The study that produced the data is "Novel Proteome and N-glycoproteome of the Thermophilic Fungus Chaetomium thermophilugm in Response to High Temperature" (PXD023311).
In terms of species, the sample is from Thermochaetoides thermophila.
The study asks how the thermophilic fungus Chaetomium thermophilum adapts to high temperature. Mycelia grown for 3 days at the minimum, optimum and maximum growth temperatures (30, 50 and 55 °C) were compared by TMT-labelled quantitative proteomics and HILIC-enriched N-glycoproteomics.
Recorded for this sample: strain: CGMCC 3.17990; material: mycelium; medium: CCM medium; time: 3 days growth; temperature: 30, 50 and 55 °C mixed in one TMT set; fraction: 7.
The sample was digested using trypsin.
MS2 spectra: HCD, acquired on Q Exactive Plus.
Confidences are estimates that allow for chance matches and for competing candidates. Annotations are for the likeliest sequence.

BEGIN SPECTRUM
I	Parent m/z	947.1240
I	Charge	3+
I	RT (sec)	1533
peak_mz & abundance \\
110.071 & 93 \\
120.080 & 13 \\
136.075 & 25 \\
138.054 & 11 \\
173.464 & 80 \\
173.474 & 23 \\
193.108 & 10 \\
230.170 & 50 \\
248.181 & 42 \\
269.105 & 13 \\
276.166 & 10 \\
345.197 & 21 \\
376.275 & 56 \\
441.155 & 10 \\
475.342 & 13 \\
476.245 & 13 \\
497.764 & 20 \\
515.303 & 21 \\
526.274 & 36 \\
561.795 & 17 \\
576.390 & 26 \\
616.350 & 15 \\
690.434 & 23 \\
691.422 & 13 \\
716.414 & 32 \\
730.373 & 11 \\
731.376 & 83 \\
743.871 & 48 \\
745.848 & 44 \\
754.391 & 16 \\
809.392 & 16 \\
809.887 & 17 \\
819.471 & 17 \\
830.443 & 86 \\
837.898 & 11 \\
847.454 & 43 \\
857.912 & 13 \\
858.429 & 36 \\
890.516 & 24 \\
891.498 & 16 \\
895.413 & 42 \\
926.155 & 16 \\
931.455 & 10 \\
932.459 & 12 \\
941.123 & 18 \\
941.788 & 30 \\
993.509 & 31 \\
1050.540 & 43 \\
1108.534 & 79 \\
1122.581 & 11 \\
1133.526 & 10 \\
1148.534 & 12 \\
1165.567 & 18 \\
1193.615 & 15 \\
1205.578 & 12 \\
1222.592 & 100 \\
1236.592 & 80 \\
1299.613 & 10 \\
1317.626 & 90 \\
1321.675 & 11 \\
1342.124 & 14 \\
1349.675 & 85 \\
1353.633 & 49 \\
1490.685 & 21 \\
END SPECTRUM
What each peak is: {"110.071": "immonium H", "136.075": "immonium Y", "230.170": "whole tag", "269.105": "int. HM", "345.197": "b1", "376.275": "y1", "441.155": "int. HMGN(deam)", "475.342": "y2", "515.303": "b3", "576.390": "y3", "616.350": "b4", "690.434": "y4", "731.376": "b5", "743.871": "b11^2", "745.848": "y11^2", "809.392": "b12^2", "809.887": "b12^2+i", "819.471": "y5", "830.443": "b6", "837.898": "b13^2", "857.912": "y13-NH3^2", "890.516": "y6", "895.413": "b14^2", "941.123": "prec-H2O^3", "993.509": "b7", "1050.540": "y7", "1108.534": "b8", "1148.534": "y8-NH3", "1165.567": "y8", "1222.592": "y9", "1236.592": "b9", "1321.675": "a10", "1349.675": "b10", "1353.633": "y10", "1490.685": "y11"}
Assignment: (tmt)-DGLTDVYDQIHMGN(deam)C(cam)AENTVK(tmt)
Match confidence: high, 99%
Formula: C114[13C]8H193N29[15N]2O42S2 | Calculated mass: 2838.3570 Da | Mass error: -2.4 ppm | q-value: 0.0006 | Source protein: acetyl-CoA C-acetyltransferase (CTHT_0034340, G0S665) | Organism: Chaetomium thermophilum | Measured neutral mass: 2838.350 Da | Order not fixed by the main ion series: G2-L3